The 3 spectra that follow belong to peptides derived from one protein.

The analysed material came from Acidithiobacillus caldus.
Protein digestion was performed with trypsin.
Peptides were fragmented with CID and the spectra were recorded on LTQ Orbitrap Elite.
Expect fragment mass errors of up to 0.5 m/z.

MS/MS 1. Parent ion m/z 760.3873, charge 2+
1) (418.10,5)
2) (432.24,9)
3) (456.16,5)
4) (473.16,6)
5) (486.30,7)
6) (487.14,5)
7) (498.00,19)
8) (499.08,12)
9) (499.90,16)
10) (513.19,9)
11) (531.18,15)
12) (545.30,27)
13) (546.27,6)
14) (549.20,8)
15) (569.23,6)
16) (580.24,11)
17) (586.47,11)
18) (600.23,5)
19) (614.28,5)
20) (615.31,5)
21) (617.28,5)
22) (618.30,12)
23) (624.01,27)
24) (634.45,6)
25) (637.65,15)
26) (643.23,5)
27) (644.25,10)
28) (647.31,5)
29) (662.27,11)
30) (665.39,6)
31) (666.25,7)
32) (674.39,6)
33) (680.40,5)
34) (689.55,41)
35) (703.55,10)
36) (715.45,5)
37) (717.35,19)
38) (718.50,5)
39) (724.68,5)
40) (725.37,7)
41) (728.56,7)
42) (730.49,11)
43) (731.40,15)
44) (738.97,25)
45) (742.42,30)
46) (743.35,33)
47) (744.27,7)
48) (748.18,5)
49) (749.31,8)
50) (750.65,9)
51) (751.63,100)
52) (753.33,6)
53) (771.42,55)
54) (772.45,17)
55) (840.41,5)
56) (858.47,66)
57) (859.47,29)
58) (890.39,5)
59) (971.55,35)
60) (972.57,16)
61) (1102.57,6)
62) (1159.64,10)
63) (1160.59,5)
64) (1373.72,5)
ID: AAMSGMLSPEIREK
Probability: 99%
Peak labels:
1) (418.10,5) b5
2) (432.24,9) y3
3) (456.16,5) ?
4) (473.16,6) ?
5) (486.30,7) y8++
6) (487.14,5) ?
7) (498.00,19) ?
8) (499.08,12) ?
9) (499.90,16) ?
10) (513.19,9) ?
11) (531.18,15) b6-H2O
12) (545.30,27) y4
13) (546.27,6) y4 isotope
14) (549.20,8) b6
15) (569.23,6) ?
16) (580.24,11) y10++
17) (586.47,11) ?
18) (600.23,5) ?
19) (614.28,5) ?
20) (615.31,5) ?
21) (617.28,5) ?
22) (618.30,12) ?
23) (624.01,27) y11++
24) (634.45,6) ?
25) (637.65,15) ?
26) (643.23,5) ?
27) (644.25,10) b7-H2O
28) (647.31,5) ?
29) (662.27,11) b7
30) (665.39,6) ?
31) (666.25,7) ?
32) (674.39,6) y5
33) (680.40,5) ?
34) (689.55,41) y12++
35) (703.55,10) ?
36) (715.45,5) ?
37) (717.35,19) ?
38) (718.50,5) ?
39) (724.68,5) ?
40) (725.37,7) ?
41) (728.56,7) ?
42) (730.49,11) ?
43) (731.40,15) b8-H2O
44) (738.97,25) ?
45) (742.42,30) ?
46) (743.35,33) ?
47) (744.27,7) ?
48) (748.18,5) ?
49) (749.31,8) b8
50) (750.65,9) ?
51) (751.63,100) precursor-H2O++
52) (753.33,6) y6-H2O
53) (771.42,55) y6
54) (772.45,17) y6 isotope
55) (840.41,5) y7-H2O
56) (858.47,66) y7
57) (859.47,29) y7 isotope
58) (890.39,5) ?
59) (971.55,35) y8
60) (972.57,16) y8 isotope
61) (1102.57,6) y9
62) (1159.64,10) y10
63) (1160.59,5) y10 isotope
64) (1373.72,5) b13

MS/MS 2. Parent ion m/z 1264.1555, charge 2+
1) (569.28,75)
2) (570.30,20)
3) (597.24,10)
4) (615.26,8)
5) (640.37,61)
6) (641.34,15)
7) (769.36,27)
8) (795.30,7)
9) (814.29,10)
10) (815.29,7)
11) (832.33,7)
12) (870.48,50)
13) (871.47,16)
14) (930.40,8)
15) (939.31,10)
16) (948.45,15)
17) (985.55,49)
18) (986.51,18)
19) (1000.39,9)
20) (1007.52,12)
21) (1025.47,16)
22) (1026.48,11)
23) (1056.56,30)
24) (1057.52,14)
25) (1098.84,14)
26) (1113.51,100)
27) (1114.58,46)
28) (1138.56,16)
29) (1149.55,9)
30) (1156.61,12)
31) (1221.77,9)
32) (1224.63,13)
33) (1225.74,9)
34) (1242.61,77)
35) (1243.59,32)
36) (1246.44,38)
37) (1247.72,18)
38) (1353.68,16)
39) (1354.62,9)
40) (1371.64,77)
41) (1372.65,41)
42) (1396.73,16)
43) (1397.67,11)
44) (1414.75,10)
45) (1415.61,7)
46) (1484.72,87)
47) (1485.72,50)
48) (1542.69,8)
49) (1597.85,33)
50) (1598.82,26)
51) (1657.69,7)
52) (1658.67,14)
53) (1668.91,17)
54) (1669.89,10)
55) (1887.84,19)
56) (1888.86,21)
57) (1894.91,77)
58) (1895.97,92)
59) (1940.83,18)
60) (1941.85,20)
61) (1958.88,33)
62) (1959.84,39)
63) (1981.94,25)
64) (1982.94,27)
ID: MVTITSPEALLEEGADTEAPILAR
Probability: 99%
Peak labels:
1) (569.28,75) y5
2) (570.30,20) y5 isotope
3) (597.24,10) ?
4) (615.26,8) b6-H2O
5) (640.37,61) y6
6) (641.34,15) y6 isotope
7) (769.36,27) y7
8) (795.30,7) ?
9) (814.29,10) ?
10) (815.29,7) ?
11) (832.33,7) ?
12) (870.48,50) y8
13) (871.47,16) y8 isotope
14) (930.40,8) b9
15) (939.31,10) ?
16) (948.45,15) y18++
17) (985.55,49) y9
18) (986.51,18) y9 isotope
19) (1000.39,9) ?
20) (1007.52,12) ?
21) (1025.47,16) b10-H2O
22) (1026.48,11) b10-H2O isotope
23) (1056.56,30) y10
24) (1057.52,14) y10 isotope
25) (1098.84,14) y21++
26) (1113.51,100) y11
27) (1114.58,46) y11 isotope
28) (1138.56,16) b11-H2O
29) (1149.55,9) y22++
30) (1156.61,12) b11
31) (1221.77,9) ?
32) (1224.63,13) y12-H2O
33) (1225.74,9) y12-H2O isotope
34) (1242.61,77) y12
35) (1243.59,32) y12 isotope
36) (1246.44,38) ?
37) (1247.72,18) ?
38) (1353.68,16) y13-H2O
39) (1354.62,9) ?
40) (1371.64,77) y13
41) (1372.65,41) y13 isotope
42) (1396.73,16) b13-H2O
43) (1397.67,11) b13-H2O isotope
44) (1414.75,10) b13
45) (1415.61,7) b13 isotope
46) (1484.72,87) y14
47) (1485.72,50) y14 isotope
48) (1542.69,8) b15
49) (1597.85,33) y15
50) (1598.82,26) y15 isotope
51) (1657.69,7) b16
52) (1658.67,14) ?
53) (1668.91,17) y16
54) (1669.89,10) y16 isotope
55) (1887.84,19) b18
56) (1888.86,21) b18 isotope
57) (1894.91,77) y18
58) (1895.97,92) y18 isotope
59) (1940.83,18) b19-H2O
60) (1941.85,20) b19-H2O isotope
61) (1958.88,33) b19
62) (1959.84,39) b19 isotope
63) (1981.94,25) y19
64) (1982.94,27) y19 isotope

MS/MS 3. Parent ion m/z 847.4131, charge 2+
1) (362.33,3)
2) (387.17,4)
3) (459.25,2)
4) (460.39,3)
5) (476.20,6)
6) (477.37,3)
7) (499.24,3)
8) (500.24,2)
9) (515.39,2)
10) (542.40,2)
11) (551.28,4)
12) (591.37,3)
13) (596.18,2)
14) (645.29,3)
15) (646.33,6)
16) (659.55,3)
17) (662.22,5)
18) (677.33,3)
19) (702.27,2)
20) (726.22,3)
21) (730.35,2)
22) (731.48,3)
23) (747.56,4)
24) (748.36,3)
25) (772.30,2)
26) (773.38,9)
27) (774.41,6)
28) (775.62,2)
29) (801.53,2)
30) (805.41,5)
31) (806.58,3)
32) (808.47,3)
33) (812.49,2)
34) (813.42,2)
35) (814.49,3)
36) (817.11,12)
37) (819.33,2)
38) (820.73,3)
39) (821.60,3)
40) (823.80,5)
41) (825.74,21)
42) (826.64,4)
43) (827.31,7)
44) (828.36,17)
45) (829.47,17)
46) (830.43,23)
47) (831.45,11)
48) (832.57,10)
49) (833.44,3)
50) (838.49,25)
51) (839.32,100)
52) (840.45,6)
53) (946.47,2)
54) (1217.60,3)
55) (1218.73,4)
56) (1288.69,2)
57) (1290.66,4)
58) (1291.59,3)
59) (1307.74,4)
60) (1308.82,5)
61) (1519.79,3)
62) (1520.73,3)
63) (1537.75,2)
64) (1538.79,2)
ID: RTEQGSADATTVASSGR
Probability: 98%
Peak labels:
1) (362.33,3) ?
2) (387.17,4) b3
3) (459.25,2) y5-H2O
4) (460.39,3) ?
5) (476.20,6) ?
6) (477.37,3) ?
7) (499.24,3) ?
8) (500.24,2) ?
9) (515.39,2) b4
10) (542.40,2) ?
11) (551.28,4) ?
12) (591.37,3) ?
13) (596.18,2) ?
14) (645.29,3) ?
15) (646.33,6) ?
16) (659.55,3) ?
17) (662.22,5) ?
18) (677.33,3) y7
19) (702.27,2) a7
20) (726.22,3) ?
21) (730.35,2) b7
22) (731.48,3) ?
23) (747.56,4) ?
24) (748.36,3) ?
25) (772.30,2) ?
26) (773.38,9) ?
27) (774.41,6) ?
28) (775.62,2) ?
29) (801.53,2) ?
30) (805.41,5) ?
31) (806.58,3) ?
32) (808.47,3) ?
33) (812.49,2) ?
34) (813.42,2) ?
35) (814.49,3) ?
36) (817.11,12) ?
37) (819.33,2) ?
38) (820.73,3) ?
39) (821.60,3) ?
40) (823.80,5) ?
41) (825.74,21) ?
42) (826.64,4) ?
43) (827.31,7) b8-H2O
44) (828.36,17) b8-NH3
45) (829.47,17) ?
46) (830.43,23) ?
47) (831.45,11) ?
48) (832.57,10) ?
49) (833.44,3) ?
50) (838.49,25) precursor-H2O++
51) (839.32,100) precursor-NH3++
52) (840.45,6) ?
53) (946.47,2) y10-H2O
54) (1217.60,3) b12
55) (1218.73,4) ?
56) (1288.69,2) b13
57) (1290.66,4) y14-NH3
58) (1291.59,3) y14-NH3 isotope
59) (1307.74,4) y14
60) (1308.82,5) ?
61) (1519.79,3) ?
62) (1520.73,3) ?
63) (1537.75,2) y16
64) (1538.79,2) y16 isotope

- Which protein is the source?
  Translation initiation factor IF-2 (infB, A0A1E7YJR0).

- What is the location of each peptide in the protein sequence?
  RTEQGSADATTVASSGR (188-204), MVTITSPEALLEEGADTEAPILAR (364-387), AAMSGMLSPEIREK (777-790).

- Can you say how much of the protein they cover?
  covered=55; length=886 residues; coverage=6%